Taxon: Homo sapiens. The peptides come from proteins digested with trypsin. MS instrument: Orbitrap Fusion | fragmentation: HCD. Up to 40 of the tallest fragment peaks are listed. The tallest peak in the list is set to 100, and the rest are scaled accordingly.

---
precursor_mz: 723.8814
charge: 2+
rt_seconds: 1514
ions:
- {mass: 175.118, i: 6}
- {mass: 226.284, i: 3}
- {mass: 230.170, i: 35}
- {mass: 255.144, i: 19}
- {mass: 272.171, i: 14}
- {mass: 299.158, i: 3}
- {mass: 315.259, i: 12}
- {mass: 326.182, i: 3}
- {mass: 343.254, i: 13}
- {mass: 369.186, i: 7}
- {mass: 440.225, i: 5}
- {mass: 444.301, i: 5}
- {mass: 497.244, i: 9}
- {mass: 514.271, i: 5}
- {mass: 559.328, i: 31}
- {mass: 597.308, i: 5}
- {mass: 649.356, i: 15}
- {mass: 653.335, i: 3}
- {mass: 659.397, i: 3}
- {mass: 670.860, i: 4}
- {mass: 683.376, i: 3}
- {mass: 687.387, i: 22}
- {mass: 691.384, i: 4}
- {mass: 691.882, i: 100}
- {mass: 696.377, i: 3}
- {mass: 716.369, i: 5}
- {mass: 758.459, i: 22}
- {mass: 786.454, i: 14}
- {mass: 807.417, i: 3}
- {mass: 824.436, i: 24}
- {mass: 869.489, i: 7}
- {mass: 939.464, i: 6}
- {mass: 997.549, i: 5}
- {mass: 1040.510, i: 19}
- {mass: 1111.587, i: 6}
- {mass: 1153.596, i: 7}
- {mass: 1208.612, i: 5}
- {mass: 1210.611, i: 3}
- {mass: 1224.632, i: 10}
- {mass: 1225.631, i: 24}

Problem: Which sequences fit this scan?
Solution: [TMT6plex]-LTDQVM[Oxidation]QNPR
Probability: 99%

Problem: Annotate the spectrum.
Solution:
ion	m/z
p-CH4SO^2	691.882
intact tag	230.170
b3	559.328
y7-CH4SO	824.436
a5	758.459
b4	687.387
y2-NH3	255.144
y9-CH4SO	1040.510
b5	786.454
y2	272.171
b1	343.254
a1	315.259
y4-NH3	497.244
y3-NH3	369.186
b6-CH4SO	869.489
y1	175.118
b8-CH4SO	1111.587
y8-CH4SO	939.464
y5-CH4SO	597.308
y4	514.271
b7-CH4SO	997.549
b2	444.301
y6-CH4SO	696.377

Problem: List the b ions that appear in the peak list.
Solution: b1, b2, b3, b4 and b5.

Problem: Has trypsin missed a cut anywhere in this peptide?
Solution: No, none.